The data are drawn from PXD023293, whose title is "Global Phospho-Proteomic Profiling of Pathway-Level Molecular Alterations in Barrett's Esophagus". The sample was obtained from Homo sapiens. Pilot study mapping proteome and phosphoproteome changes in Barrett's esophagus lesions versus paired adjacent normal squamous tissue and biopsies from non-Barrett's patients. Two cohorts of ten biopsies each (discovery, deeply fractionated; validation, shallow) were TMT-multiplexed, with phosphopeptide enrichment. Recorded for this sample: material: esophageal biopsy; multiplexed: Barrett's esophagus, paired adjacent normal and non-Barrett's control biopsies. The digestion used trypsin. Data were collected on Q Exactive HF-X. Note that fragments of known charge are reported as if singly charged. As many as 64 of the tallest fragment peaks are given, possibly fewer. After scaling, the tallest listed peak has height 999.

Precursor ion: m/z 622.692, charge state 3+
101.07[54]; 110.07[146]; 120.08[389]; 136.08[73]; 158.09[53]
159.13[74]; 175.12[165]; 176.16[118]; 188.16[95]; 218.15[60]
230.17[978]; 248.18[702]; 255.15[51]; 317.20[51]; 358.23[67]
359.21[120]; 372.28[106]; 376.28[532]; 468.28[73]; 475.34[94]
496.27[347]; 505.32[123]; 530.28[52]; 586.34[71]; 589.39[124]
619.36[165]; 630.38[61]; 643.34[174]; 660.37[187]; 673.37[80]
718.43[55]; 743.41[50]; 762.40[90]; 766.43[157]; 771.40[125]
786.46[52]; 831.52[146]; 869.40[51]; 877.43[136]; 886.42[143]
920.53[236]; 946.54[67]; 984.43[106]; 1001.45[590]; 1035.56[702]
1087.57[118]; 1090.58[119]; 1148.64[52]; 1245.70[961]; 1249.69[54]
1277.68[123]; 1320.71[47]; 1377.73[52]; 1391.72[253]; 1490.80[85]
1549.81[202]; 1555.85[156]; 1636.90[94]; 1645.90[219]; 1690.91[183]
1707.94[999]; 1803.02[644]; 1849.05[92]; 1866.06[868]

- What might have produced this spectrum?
  1. (+229.16)-SMK(+229.16)DDLENVK(+229.16), high

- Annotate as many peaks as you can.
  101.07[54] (?); 110.07[146] (?); 120.08[389] (?); 136.08[73] (?); 158.09[53] (?)
159.13[74] (?); 175.12[165] (?); 176.16[118] (?); 188.16[95] (?); 218.15[60] (?)
230.17[978] (tag ion); 248.18[702] (?); 255.15[51] (?); 317.20[51] (b1+); 358.23[67] (?)
359.21[120] (?); 372.28[106] (?); 376.28[532] (y1+); 468.28[73] (?); 475.34[94] (y2+)
496.27[347] (?); 505.32[123] (?); 530.28[52] (?); 586.34[71] (?); 589.39[124] (y3+)
619.36[165] (?); 630.38[61] (?); 643.34[174] (?); 660.37[187] (?); 673.37[80] (?)
718.43[55] (y4+); 743.41[50] (?); 762.40[90] (?); 766.43[157] (y9-H2O++); 771.40[125] (?)
786.46[52] (?); 831.52[146] (y5+); 869.40[51] (?); 877.43[136] (?); 886.42[143] (?)
920.53[236] (b4+); 946.54[67] (y6+); 984.43[106] (?); 1001.45[590] (?); 1035.56[702] (b5+)
1087.57[118] (?); 1090.58[119] (?); 1148.64[52] (b6+); 1245.70[961] (?); 1249.69[54] (a7+)
1277.68[123] (b7+); 1320.71[47] (?); 1377.73[52] (?); 1391.72[253] (b8+); 1490.80[85] (b9+)
1549.81[202] (?); 1555.85[156] (?); 1636.90[94] (?); 1645.90[219] (?); 1690.91[183] (?)
1707.94[999] (?); 1803.02[644] (?); 1849.05[92] (?); 1866.06[868] (precursor+)

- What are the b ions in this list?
  b1, b4, b5, b6, b7, b8 and b9.